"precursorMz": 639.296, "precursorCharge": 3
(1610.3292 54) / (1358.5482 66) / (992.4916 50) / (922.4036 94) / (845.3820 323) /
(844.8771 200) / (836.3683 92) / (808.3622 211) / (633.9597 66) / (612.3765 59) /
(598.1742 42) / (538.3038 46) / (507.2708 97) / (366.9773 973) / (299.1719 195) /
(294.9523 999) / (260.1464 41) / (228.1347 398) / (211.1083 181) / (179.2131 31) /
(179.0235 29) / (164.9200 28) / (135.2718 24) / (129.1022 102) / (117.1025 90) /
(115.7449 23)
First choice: VQAMKSPDHNGEDNFAR
Estimated confidence: very likely
Not ruled out: -
Calculated monoisotopic mass: 1914.8643 Da
Cleavages seen: 5 of 16
Protein match: Tyrosine-protein phosphatase non-receptor type 12 (PTPN12, Q05209)
Precursor neutral mass: 1914.866 Da
Residues the ladder does not order: V1-Q2, M4-H9, G11-D13, N14-R17
Annotation: 228.1347 b2 | 845.3820 y15^2 isotope | 808.3622 y7 | 844.8771 y15^2 | 299.1719 b3 | 211.1083 b2-NH3 | 507.2708 y4 | 922.4036 y8 | 836.3683 y15-NH3^2

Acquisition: Origin (species): Homo sapiens. Digestion was done with trypsin. Fragmentation mode: HCD.